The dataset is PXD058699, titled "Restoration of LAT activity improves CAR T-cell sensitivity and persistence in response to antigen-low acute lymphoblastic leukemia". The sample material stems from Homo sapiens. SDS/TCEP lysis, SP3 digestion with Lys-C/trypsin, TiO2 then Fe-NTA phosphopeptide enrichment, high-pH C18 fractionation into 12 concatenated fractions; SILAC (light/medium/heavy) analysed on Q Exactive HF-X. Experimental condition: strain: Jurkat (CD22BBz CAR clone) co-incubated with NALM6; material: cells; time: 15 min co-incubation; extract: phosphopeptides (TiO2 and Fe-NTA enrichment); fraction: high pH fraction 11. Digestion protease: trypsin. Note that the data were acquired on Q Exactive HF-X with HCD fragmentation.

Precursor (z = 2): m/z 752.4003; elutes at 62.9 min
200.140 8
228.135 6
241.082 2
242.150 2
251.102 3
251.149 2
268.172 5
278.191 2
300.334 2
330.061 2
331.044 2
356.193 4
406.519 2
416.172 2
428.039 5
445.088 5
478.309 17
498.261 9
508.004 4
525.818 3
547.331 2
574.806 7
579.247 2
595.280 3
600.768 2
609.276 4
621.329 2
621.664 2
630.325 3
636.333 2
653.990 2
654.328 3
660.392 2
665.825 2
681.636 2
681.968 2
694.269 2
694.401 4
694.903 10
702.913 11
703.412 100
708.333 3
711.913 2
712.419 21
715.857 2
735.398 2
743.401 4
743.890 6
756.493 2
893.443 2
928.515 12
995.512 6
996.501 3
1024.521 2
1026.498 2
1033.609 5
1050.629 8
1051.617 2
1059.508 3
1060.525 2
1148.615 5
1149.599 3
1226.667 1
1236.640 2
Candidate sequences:
* NLQPLMR[+6.0201]S[+79.9663]PISR[+6.0201] (0.45)
Precursor neutral mass: 1502.786 Da
Ion assignments: 200.140 = a2; 228.135 = b2; 242.150 = internal-LQ; 251.149 = y2-NH3; 268.172 = y2; 356.193 = b3; 478.309 = y4; 525.818 = y9-H3PO4++; 547.331 = y5-H3PO4; 574.806 = y9++; 630.325 = y10-NH3++; 703.412 = p-H3PO4++; 743.401 = p-H2O++; 743.890 = p-NH3++; 928.515 = b8-H3PO4; 1026.498 = b8; 1050.629 = y9-H3PO4; 1148.615 = y9; 1236.640 = b10